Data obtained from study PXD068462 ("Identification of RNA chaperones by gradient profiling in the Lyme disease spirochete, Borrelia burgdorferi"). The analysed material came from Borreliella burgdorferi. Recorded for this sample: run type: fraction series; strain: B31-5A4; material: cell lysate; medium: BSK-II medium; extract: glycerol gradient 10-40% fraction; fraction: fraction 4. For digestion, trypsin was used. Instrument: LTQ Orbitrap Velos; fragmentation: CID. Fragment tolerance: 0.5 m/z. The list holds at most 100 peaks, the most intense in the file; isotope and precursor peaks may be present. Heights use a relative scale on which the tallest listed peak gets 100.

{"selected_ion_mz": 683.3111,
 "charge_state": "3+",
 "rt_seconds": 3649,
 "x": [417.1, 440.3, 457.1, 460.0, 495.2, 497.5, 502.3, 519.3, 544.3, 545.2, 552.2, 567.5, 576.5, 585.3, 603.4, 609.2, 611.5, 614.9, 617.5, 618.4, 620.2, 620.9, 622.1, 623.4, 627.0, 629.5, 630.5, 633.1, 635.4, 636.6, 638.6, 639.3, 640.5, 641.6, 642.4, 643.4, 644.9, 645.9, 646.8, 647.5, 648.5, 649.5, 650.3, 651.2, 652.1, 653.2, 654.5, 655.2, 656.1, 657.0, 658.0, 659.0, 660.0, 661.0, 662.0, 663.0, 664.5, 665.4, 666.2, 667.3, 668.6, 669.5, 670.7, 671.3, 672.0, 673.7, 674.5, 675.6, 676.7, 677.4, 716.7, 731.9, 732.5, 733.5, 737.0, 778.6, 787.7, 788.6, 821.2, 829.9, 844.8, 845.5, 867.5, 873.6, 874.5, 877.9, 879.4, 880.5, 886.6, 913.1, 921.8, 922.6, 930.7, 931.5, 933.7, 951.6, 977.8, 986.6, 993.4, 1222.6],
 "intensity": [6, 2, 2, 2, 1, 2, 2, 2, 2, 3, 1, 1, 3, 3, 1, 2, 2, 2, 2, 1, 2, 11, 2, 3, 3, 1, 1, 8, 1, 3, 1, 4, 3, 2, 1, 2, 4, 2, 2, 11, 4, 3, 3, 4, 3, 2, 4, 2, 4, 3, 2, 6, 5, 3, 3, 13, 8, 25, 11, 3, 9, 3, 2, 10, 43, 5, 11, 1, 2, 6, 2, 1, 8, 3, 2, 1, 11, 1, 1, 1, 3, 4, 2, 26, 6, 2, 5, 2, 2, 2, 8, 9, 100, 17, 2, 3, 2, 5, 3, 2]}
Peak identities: y4 at 502.3, y5 at 617.5, y6 at 732.5, y7 at 879.4, y8 at 993.4, y11 at 1222.6, y12++ at 668.6, y14++ at 787.7, y16++ at 873.6, y17++ at 930.7, y17+++ at 620.9, b12++ at 585.3, b13++ at 659.0, b18++ at 951.6, y17-H2O++ or y17-NH3++ at 921.8, y6 isotope at 733.5, y7 isotope at 880.5
First choice: STNGDTHLGGDNFDDEIIK
Reliability: 0.99
Competing matches: none found
Monoisotopic mass: 2046.9130 Da
Mass error: -0.8 ppm
Backbone bonds with an ion: 11 of 18
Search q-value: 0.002
Protein match: Chaperone protein DnaK (dnaK, P0C922)
Position in protein: 215-233
Organism: Borreliella burgdorferi
Measured neutral mass: 2046.911 Da